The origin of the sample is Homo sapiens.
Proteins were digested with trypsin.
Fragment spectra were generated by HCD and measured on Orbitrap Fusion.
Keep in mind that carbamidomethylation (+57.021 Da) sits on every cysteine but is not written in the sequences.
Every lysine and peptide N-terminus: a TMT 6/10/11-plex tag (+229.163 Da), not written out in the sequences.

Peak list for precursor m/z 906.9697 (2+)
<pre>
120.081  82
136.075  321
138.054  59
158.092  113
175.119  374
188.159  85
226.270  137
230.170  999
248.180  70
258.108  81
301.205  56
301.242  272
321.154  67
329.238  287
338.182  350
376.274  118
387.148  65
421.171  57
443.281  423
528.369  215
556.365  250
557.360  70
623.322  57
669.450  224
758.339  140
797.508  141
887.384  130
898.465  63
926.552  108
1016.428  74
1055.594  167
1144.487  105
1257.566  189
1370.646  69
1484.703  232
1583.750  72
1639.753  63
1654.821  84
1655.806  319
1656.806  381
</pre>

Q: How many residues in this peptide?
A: It has 12 residues.

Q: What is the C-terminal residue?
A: R = arginine.

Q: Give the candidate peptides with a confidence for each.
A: VNIIQEEYQEYR
How sure: 0.99

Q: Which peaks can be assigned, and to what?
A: 136.075 is immonium Y | 158.092 is y1-NH3 | 175.119 is y1 | 230.170 is intact tag | 258.108 is int. QE | 301.242 is a1 | 321.154 is y2-NH3 | 329.238 is b1 | 338.182 is y2 | 387.148 is int. QEE | 421.171 is int. EYQ | 443.281 is b2 | 528.369 is a3 | 556.365 is b3 | 669.450 is b4 | 758.339 is y5 | 797.508 is b5 | 887.384 is y6 | 898.465 is precursor-NH3²⁺ | 926.552 is b6 | 1016.428 is y7 | 1055.594 is b7 | 1144.487 is y8 | 1257.566 is y9 | 1370.646 is y10 | 1484.703 is y11

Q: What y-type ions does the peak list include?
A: y1, y2, y5, y6, y7, y8, y9, y10 and y11.

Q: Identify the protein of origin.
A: DIS3-like exonuclease 1 (DIS3L, Q8TF46), residues 1015 to 1026.